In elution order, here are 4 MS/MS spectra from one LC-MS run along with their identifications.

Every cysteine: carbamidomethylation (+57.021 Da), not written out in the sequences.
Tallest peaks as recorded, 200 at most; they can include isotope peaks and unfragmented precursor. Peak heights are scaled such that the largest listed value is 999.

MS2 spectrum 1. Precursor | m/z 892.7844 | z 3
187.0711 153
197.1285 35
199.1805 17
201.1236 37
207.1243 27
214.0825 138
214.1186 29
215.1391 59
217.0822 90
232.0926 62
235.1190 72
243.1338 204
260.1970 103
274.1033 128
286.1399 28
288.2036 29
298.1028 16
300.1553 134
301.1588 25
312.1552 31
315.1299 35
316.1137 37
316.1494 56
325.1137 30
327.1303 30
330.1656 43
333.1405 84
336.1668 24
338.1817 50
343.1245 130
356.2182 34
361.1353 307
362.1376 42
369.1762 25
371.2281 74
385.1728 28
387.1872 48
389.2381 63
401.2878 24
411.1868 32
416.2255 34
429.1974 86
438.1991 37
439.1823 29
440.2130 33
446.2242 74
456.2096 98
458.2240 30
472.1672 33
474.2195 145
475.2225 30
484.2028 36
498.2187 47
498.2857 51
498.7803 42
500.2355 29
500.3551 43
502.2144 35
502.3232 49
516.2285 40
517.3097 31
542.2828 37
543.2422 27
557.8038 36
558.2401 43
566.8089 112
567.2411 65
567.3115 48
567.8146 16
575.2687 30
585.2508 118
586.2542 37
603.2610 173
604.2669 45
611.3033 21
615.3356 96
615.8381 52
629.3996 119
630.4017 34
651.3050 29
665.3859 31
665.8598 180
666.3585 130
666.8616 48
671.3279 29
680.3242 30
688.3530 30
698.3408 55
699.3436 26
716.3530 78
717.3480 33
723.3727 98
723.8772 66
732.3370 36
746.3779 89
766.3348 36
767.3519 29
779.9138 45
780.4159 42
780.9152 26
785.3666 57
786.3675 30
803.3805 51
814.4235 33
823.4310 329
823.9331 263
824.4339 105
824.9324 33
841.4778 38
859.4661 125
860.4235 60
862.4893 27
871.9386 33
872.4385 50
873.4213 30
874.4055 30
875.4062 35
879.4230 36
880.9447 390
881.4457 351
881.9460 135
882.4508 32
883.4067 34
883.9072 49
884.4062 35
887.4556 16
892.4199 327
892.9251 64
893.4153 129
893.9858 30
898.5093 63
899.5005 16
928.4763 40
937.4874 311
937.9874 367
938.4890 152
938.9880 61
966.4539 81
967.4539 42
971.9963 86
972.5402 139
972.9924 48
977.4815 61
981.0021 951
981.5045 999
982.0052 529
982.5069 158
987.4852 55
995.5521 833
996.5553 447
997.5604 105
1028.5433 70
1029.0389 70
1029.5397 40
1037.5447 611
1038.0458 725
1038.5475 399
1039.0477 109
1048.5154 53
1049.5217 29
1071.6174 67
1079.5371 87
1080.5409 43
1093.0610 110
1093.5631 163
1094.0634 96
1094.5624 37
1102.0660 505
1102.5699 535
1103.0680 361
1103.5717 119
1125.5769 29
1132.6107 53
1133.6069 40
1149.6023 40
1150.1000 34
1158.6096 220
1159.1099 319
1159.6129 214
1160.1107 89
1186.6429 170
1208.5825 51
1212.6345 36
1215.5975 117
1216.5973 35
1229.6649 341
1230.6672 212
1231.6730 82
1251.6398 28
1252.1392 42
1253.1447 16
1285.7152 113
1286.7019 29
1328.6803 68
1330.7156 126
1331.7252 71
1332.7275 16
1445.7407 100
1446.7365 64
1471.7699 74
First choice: SSGELELSLDSIDTPHPGPDEVLIR - 0.99
Modifications: none
From protein: NADH oxidase (H16_B0332, Q0K4E2)
Organism: Cupriavidus necator
Residues the ladder does not order: S1-G3, P17-G18, P19-D20, I24-R25
Fragment annotation:
187.07: internal-GE
201.12: internal-LS
207.12: internal-PH-CO
214.08: b(3)-H2O+
215.14: internal-EL-CO
217.08: internal-DT
232.09: b(3)+
235.12: internal-PH
243.13: internal-EL
274.10: internal-SGE
288.20: y(2)+
300.16: internal-GEL
301.16: internal-GEL 13C
312.16: internal-ELS-H2O
316.15: internal-SLD
330.17: internal-ELS
333.14: a(4)+
336.17: internal-TPH
343.12: b(4)-H2O+
356.22: internal-LEL
361.14: b(4)+
362.14: b(4)+ 13C
387.19: internal-SGEL
401.29: y(3)+
429.20: internal-GELE
446.22: a(5)+
456.21: b(5)-H2O+
474.22: b(5)+
475.22: b(5)+ 13C
500.36: y(4)+
557.80: y(10)-H2O++
566.81: y(10)++
567.31: y(10)++ 13C
567.81: y(10)++ 13C2
575.27: a(6)+
585.25: b(6)-H2O+
586.25: b(6)-H2O+ 13C
603.26: b(6)+
604.27: b(6)+ 13C
615.34: y(11)++
615.84: y(11)++ 13C
629.40: y(5)+
630.40: y(5)+ 13C
665.86: y(12)++
666.36: y(12)++ 13C
666.86: y(12)++ 13C2
688.35: a(7)+
698.34: b(7)-H2O+
699.34: b(7)-H2O+ 13C
716.35: b(7)+
723.37: y(13)++
723.88: y(13)++ 13C
779.91: y(14)++
780.42: y(14)++ 13C
780.92: y(14)++ 13C2
785.37: b(8)-H2O+
786.37: b(8)-H2O+ 13C
803.38: b(8)+
814.42: y(15)-H2O++
823.43: y(15)++
823.93: y(15)++ 13C
824.43: y(15)++ 13C2
824.93: y(15)++ 13C3
841.48: y(7)+
871.94: y(16)-H2O++
872.44: y(16)-NH3++
880.94: y(16)++
881.45: y(16)++ 13C
881.95: y(16)++ 13C2
882.45: y(16)++ 13C3
928.48: y(17)-H2O++
937.49: y(17)++
937.99: y(17)++ 13C
938.49: y(17)++ 13C2
938.99: y(17)++ 13C3
972.00: y(18)-H2O++
981.00: y(18)++
981.50: y(18)++ 13C
982.01: y(18)++ 13C2
982.51: y(18)++ 13C3
995.55: y(9)+
996.56: y(9)+ 13C
997.56: y(9)+ 13C2
1028.54: y(19)-H2O++
1029.04: y(19)-H2O++ 13C
1029.54: y(19)-H2O++ 13C2
1037.54: y(19)++
1038.05: y(19)++ 13C
1038.55: y(19)++ 13C2
1039.05: y(19)++ 13C3
1093.06: y(20)-H2O++
1093.56: y(20)-H2O++ 13C
1094.06: y(20)-H2O++ 13C2
1094.56: y(20)-H2O++ 13C3
1102.07: y(20)++
1102.57: y(20)++ 13C
1103.07: y(20)++ 13C2
1103.57: y(20)++ 13C3
1132.61: y(10)+
1133.61: y(10)+ 13C
1149.60: y(21)-H2O++
1150.10: y(21)-H2O++ 13C
1158.61: y(21)++
1159.11: y(21)++ 13C
1159.61: y(21)++ 13C2
1160.11: y(21)++ 13C3
1212.63: y(11)-NH3+
1229.66: y(11)+
1230.67: y(11)+ 13C
1231.67: y(11)+ 13C2
1330.72: y(12)+
1331.73: y(12)+ 13C
1332.73: y(12)+ 13C2
1445.74: y(13)+
1446.74: y(13)+ 13C

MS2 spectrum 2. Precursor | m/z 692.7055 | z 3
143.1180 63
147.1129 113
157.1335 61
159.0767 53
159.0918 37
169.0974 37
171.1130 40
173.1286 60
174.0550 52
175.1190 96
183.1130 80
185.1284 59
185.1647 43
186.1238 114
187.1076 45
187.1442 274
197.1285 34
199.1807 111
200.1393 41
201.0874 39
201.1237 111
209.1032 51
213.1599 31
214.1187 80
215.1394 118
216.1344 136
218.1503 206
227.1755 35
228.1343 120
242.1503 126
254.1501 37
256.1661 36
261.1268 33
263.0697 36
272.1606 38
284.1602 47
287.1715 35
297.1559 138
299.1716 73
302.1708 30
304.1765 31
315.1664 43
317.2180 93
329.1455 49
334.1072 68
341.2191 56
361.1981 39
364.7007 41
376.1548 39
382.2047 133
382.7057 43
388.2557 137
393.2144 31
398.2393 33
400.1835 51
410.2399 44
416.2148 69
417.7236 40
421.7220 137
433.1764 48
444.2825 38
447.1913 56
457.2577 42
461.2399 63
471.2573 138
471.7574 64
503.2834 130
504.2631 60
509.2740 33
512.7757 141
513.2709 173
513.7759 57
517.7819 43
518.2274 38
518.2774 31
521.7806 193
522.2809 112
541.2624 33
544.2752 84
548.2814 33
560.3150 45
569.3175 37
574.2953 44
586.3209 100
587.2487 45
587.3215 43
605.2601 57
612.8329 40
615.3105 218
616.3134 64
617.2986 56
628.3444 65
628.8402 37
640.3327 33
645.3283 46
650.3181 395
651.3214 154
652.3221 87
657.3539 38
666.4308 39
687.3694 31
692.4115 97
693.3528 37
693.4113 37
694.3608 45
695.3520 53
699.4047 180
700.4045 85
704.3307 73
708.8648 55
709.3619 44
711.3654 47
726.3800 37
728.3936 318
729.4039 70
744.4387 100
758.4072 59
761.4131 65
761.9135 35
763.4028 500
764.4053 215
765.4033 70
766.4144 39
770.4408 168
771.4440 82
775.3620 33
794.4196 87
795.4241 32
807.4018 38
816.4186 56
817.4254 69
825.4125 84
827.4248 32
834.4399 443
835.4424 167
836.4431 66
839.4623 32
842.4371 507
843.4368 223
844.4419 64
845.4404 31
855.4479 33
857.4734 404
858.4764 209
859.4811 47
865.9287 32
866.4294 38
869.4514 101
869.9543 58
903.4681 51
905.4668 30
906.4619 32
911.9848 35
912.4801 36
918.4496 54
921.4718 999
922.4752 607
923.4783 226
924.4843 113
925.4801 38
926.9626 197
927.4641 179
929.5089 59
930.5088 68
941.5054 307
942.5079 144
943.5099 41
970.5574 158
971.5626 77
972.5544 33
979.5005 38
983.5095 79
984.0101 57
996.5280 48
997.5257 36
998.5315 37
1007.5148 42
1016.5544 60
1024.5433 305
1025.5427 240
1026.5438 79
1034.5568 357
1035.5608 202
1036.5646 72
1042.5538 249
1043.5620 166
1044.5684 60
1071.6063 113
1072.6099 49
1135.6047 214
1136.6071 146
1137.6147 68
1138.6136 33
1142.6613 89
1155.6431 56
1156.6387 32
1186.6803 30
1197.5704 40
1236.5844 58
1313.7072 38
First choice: SKAEQALNVTLSAIM(ox)DAVAK - 0.99
Modifications: oxidation on M15
From protein: DNA-binding protein HU family (hupB2, Q0K5I0)
Organism: Cupriavidus necator
Residues the ladder does not order: S1-K2
Fragment annotation:
143.12: internal-AV-CO
147.11: y(1)+
157.13: internal-AL-CO
159.08: internal-SA
171.11: internal-AV
185.13: internal-AL
186.12: internal-NV-CO
187.14: internal-TL-CO
197.13: internal-TL-H2O
200.14: y(2)-H2O+
201.09: internal-AE
201.12: y(2)-NH3+
214.12: internal-NV
215.14: internal-TL
216.13: b(2)+
218.15: y(2)+
228.13: internal-LN
242.15: internal-AVA
254.15: internal-LSA-H2O
261.13: internal-IM(ox)
263.07: internal-M(ox)D
272.16: internal-LSA
284.16: internal-TLS-H2O
287.17: b(3)+
297.16: internal-NVT-H2O
299.17: internal-ALN
302.17: internal-TLS
315.17: internal-NVT
317.22: y(3)+
329.15: internal-AEQ
334.11: internal-M(ox)DA
364.70: b(7)++
376.15: internal-IM(ox)D
382.20: y(7)++
382.71: y(7)++ 13C
388.26: y(4)+
398.24: internal-ALNV
400.18: internal-AEQA
416.21: b(4)+
417.72: y(8)++
421.72: b(8)++
433.18: internal-M(ox)DAV
447.19: internal-AIM(ox)D
461.24: y(9)++
471.26: b(9)++
471.76: b(9)++ 13C
503.28: y(5)+
509.27: y(10)-NH3++
512.78: b(10)-H2O++
513.27: b(10)-NH3++
513.78: b(10)-NH3++ 13C
517.78: y(10)++
521.78: b(10)++
522.28: b(10)++ 13C
544.28: b(5)+
569.32: b(11)-H2O++
586.32: y(6)-CH4SO+
587.32: y(6)-CH4SO+ 13C
612.83: b(12)-H2O++
615.31: b(6)+
616.31: b(6)+ 13C
650.32: y(6)+
651.32: y(6)+ 13C
652.32: y(6)+ 13C2
657.35: b(13)++
699.40: y(7)-CH4SO+
700.40: a(7)+
711.37: b(7)-NH3+
728.39: b(7)+
758.41: y(15)-NH3++
763.40: y(7)+
764.41: y(7)+ 13C
765.40: y(7)+ 13C2
770.44: y(8)-CH4SO+
771.44: y(8)-CH4SO+ 13C
825.41: b(8)-NH3+
834.44: y(8)+
835.44: y(8)+ 13C
836.44: y(8)+ 13C2
842.44: b(8)+
843.44: b(8)+ 13C
844.44: b(8)+ 13C2
845.44: b(8)+ 13C3
857.47: y(9)-CH4SO+
858.48: y(9)-CH4SO+ 13C
859.48: y(9)-CH4SO+ 13C2
903.47: y(9)-H2O+
921.47: y(9)+
922.48: y(9)+ 13C
923.48: y(9)+ 13C2
924.48: y(9)+ 13C3
941.51: b(9)+
942.51: b(9)+ 13C
943.51: b(9)+ 13C2
970.56: y(10)-CH4SO+
971.56: y(10)-CH4SO+ 13C
1016.55: y(10)-H2O+
1024.54: b(10)-H2O+
1025.54: b(10)-H2O+ 13C
1026.54: b(10)-H2O+ 13C2
1034.56: y(10)+
1035.56: y(10)+ 13C
1036.56: y(10)+ 13C2
1042.55: b(10)+
1043.56: b(10)+ 13C
1044.57: b(10)+ 13C2
1071.61: y(11)-CH4SO+
1072.61: y(11)-CH4SO+ 13C
1135.60: y(11)+
1136.61: y(11)+ 13C
1137.61: y(11)+ 13C2
1138.61: y(11)+ 13C3
1155.64: b(11)+
1156.64: b(11)+ 13C
1313.71: b(13)+

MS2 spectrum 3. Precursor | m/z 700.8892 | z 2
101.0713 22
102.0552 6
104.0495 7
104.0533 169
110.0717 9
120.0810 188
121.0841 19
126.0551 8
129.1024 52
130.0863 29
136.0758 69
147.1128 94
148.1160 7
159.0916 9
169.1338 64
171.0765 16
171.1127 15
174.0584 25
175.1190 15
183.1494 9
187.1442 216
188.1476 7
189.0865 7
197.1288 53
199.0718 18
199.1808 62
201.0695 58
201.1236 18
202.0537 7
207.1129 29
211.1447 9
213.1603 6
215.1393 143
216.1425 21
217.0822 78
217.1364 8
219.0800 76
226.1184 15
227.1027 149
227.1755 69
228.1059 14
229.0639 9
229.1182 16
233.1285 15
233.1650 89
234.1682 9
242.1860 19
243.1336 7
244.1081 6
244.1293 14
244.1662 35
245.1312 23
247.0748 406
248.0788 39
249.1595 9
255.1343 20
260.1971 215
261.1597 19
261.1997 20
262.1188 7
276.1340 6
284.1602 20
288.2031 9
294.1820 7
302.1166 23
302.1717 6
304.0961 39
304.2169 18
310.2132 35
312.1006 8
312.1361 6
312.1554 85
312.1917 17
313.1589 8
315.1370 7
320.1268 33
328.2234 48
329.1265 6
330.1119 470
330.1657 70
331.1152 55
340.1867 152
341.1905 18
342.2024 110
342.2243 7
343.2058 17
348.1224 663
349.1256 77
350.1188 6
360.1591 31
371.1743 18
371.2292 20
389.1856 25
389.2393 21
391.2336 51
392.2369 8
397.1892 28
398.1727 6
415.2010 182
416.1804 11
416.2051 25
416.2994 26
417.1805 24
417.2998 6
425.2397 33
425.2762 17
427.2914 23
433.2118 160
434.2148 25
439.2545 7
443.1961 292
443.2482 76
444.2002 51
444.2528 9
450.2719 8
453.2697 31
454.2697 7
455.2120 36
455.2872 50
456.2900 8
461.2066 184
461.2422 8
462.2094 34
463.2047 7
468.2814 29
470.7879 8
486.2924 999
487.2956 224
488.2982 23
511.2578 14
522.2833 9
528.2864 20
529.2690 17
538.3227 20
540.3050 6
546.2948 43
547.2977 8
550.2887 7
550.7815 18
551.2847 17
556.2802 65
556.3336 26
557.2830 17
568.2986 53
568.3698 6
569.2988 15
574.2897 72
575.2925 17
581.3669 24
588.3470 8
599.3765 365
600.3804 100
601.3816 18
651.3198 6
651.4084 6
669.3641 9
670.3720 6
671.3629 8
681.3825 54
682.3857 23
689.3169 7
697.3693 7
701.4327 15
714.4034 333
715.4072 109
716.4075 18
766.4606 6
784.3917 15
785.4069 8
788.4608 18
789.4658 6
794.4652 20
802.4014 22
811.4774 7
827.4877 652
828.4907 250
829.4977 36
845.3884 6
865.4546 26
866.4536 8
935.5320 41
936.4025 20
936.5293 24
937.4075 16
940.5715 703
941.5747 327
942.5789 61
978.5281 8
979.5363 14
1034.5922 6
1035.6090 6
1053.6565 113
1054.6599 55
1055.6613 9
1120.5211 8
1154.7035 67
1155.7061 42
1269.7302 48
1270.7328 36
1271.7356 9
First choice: MDTIILDIPEIK - 0.99
Modifications: none
From protein: Type VI secretion system tube protein Hcp (H16_B2432, Q0JYG0)
Organism: Cupriavidus necator
Residues the ladder does not order: none
Fragment annotation:
102.06: immonium E
104.05: immonium M
129.10: y(1)-H2O+
130.09: y(1)-NH3+
147.11: y(1)+
148.12: y(1)+ 13C
183.15: internal-IP-CO
187.14: internal-TI-CO
188.15: internal-TI-CO 13C
189.09: internal-DT-CO
197.13: internal-TI-H2O
199.07: internal-DT-H2O
199.18: internal-II-CO
201.12: internal-LD-CO
211.14: internal-IP
215.14: internal-TI
216.14: internal-TI 13C
217.08: internal-DT
219.08: a(2)+
227.10: internal-PE
227.18: internal-II
228.11: internal-PE 13C
229.06: b(2)-H2O+
229.12: internal-LD
242.19: y(2)-H2O+
243.13: internal-EI
247.07: b(2)+
248.08: b(2)+ 13C
260.20: y(2)+
261.20: y(2)+ 13C
310.21: internal-TII-H2O
312.16: internal-DTI-H2O
313.16: internal-DTI-H2O 13C
320.13: a(3)+
328.22: internal-TII
330.11: b(3)-H2O+
330.17: internal-DTI
331.12: b(3)-H2O+ 13C
340.19: internal-IPE
341.19: internal-IPE 13C
342.20: internal-ILD
343.21: internal-ILD 13C
348.12: b(3)+
349.13: b(3)+ 13C
371.23: y(3)-H2O+
389.24: y(3)+
433.21: a(4)+
434.21: a(4)+ 13C
439.25: internal-LDIP
443.20: b(4)-H2O+
443.25: internal-DTII
444.20: b(4)-H2O+ 13C
444.25: internal-DTII 13C
453.27: internal-IPEI
454.27: internal-IPEI 13C
455.21: internal-DIPE
455.29: internal-IILD
456.29: internal-IILD 13C
461.21: b(4)+
462.21: b(4)+ 13C
468.28: y(4)-H2O+
470.79: y(8)++
486.29: y(4)+
487.30: y(4)+ 13C
488.30: y(4)+ 13C2
546.29: a(5)+
547.30: a(5)+ 13C
556.28: b(5)-H2O+
557.28: b(5)-H2O+ 13C
574.29: b(5)+
575.29: b(5)+ 13C
581.37: y(5)-H2O+
599.38: y(5)+
600.38: y(5)+ 13C
601.38: y(5)+ 13C2
669.36: b(6)-H2O+
670.37: b(6)-H2O+ 13C
714.40: y(6)+
715.41: y(6)+ 13C
716.41: y(6)+ 13C2
784.39: b(7)-H2O+
802.40: b(7)+
827.49: y(7)+
828.49: y(7)+ 13C
829.50: y(7)+ 13C2
940.57: y(8)+
941.57: y(8)+ 13C
942.58: y(8)+ 13C2
1053.66: y(9)+
1054.66: y(9)+ 13C
1055.66: y(9)+ 13C2
1154.70: y(10)+
1155.71: y(10)+ 13C
1269.73: y(11)+
1270.73: y(11)+ 13C
1271.74: y(11)+ 13C2

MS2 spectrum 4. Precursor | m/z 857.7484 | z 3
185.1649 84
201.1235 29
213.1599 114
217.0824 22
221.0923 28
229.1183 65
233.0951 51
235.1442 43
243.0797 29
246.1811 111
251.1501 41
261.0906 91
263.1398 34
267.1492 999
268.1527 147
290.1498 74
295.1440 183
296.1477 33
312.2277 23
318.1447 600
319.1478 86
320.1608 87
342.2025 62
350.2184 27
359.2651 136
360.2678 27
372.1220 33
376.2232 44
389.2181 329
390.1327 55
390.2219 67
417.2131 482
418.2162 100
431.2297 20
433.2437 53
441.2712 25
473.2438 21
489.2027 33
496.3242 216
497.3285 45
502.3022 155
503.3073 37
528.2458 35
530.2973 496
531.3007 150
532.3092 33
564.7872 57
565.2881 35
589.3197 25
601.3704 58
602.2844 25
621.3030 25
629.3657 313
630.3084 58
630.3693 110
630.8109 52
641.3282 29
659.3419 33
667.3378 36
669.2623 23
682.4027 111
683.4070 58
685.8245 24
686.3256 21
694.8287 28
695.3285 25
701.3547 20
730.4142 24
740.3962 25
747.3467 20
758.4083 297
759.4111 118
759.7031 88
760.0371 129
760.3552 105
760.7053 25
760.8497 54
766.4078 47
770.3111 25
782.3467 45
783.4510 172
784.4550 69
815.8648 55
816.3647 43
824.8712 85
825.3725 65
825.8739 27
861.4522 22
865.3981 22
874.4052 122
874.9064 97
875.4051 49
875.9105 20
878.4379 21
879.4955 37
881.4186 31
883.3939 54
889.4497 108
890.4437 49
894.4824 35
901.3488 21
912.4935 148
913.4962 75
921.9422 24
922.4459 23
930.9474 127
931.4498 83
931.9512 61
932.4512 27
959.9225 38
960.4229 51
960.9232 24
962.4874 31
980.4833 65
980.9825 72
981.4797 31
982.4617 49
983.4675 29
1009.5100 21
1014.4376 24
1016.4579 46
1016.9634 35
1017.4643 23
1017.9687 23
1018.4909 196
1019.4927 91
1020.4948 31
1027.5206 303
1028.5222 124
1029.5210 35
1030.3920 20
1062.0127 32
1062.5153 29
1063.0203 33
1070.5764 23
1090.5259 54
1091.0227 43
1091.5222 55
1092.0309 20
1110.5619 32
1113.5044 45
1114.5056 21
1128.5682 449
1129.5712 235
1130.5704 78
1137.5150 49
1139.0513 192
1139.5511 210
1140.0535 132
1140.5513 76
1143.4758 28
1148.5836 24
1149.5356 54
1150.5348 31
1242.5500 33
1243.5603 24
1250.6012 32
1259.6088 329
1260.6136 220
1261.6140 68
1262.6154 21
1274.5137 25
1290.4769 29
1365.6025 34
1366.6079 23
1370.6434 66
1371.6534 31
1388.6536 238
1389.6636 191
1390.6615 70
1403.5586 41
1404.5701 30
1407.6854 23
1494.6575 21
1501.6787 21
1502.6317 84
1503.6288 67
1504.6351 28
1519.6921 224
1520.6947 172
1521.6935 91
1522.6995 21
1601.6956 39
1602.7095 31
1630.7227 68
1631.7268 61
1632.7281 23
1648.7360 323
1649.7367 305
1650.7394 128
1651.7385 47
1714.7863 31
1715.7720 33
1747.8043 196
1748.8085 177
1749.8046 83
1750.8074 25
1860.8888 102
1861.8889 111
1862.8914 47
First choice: FFPGYVLVEMEMTDETWHLVK - 0.99
Modifications: none
From protein: Transcription termination/antitermination protein NusG (nusG, Q0K601)
Organism: Cupriavidus necator
Residues the ladder does not order: V20-K21
Fragment annotation:
185.16: internal-VL-CO
201.12: internal-VE-CO
213.16: internal-VL
217.08: internal-TD
221.09: internal-GY
229.12: internal-VE
233.10: internal-MT
235.14: internal-YV-CO
243.08: internal-EM-H2O
246.18: y(2)+
251.15: internal-HL
261.09: internal-EM
263.14: internal-YV
267.15: a(2)+
268.15: a(2)+ 13C
295.14: b(2)+
296.15: b(2)+ 13C
312.23: internal-VLV
318.14: internal-PGY
319.15: internal-PGY 13C
320.16: internal-GYV
342.20: internal-LVE
350.22: internal-HLV
359.27: y(3)+
360.27: y(3)+ 13C
372.12: internal-EME-H2O
376.22: internal-YVL
390.13: internal-EME
417.21: internal-PGYV
418.22: internal-PGYV 13C
433.24: internal-GYVL
441.27: internal-VLVE
473.24: internal-LVEM
489.20: internal-VEME
496.32: y(4)+
497.33: y(4)+ 13C
530.30: internal-PGYVL
531.30: internal-PGYVL 13C
532.31: internal-PGYVL 13C2
564.79: y(9)++
565.29: y(9)++ 13C
621.30: y(10)-H2O++
629.37: internal-PGYVLV
630.31: y(10)++
630.37: internal-PGYVLV 13C
630.81: y(10)++ 13C
682.40: y(5)+
683.41: y(5)+ 13C
685.82: y(11)-H2O++
686.33: y(11)-H2O++ 13C
694.83: y(11)++
695.33: y(11)++ 13C
759.70: y(19)+++
760.04: y(19)+++ 13C
760.36: y(12)++
783.45: y(6)+
784.46: y(6)+ 13C
815.86: y(13)-H2O++
816.36: y(13)-H2O++ 13C
824.87: y(13)++
825.37: y(13)++ 13C
825.87: y(13)++ 13C2
865.40: y(14)-H2O++
874.41: y(14)++
874.91: y(14)++ 13C
875.41: y(14)++ 13C2
875.91: y(14)++ 13C3
894.48: y(7)-H2O+
912.49: y(7)+
913.50: y(7)+ 13C
921.94: y(15)-H2O++
922.45: y(15)-H2O++ 13C
930.95: y(15)++
931.45: y(15)++ 13C
931.95: y(15)++ 13C2
932.45: y(15)++ 13C3
980.48: y(16)++
980.98: y(16)++ 13C
981.48: y(16)++ 13C2
1009.51: y(8)-H2O+
1027.52: y(8)+
1028.52: y(8)+ 13C
1029.52: y(8)+ 13C2
1062.01: y(17)++
1062.52: y(17)++ 13C
1063.02: y(17)++ 13C2
1090.53: y(18)++
1091.02: y(18)++ 13C
1091.52: y(18)++ 13C2
1092.03: y(18)++ 13C3
1110.56: y(9)-H2O+
1128.57: y(9)+
1129.57: y(9)+ 13C
1130.57: y(9)+ 13C2
1139.05: y(19)++
1139.55: y(19)++ 13C
1140.05: y(19)++ 13C2
1140.55: y(19)++ 13C3
1259.61: y(10)+
1260.61: y(10)+ 13C
1261.61: y(10)+ 13C2
1262.62: y(10)+ 13C3
1370.64: y(11)-H2O+
1371.65: y(11)-H2O+ 13C
1388.65: y(11)+
1389.66: y(11)+ 13C
1390.66: y(11)+ 13C2
1501.68: y(12)-H2O+
1519.69: y(12)+
1520.69: y(12)+ 13C
1521.69: y(12)+ 13C2
1522.70: y(12)+ 13C3
1630.72: y(13)-H2O+
1631.73: y(13)-H2O+ 13C
1632.73: y(13)-H2O+ 13C2
1648.74: y(13)+
1649.74: y(13)+ 13C
1650.74: y(13)+ 13C2
1651.74: y(13)+ 13C3
1747.80: y(14)+
1748.81: y(14)+ 13C
1749.80: y(14)+ 13C2
1750.81: y(14)+ 13C3
1860.89: y(15)+
1861.89: y(15)+ 13C
1862.89: y(15)+ 13C2

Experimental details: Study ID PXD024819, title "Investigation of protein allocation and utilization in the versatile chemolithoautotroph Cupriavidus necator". Sampled organism(s): Cupriavidus necator H16. Digested with trypsin. Fragmentation by HCD; spectra measured on Q Exactive HF.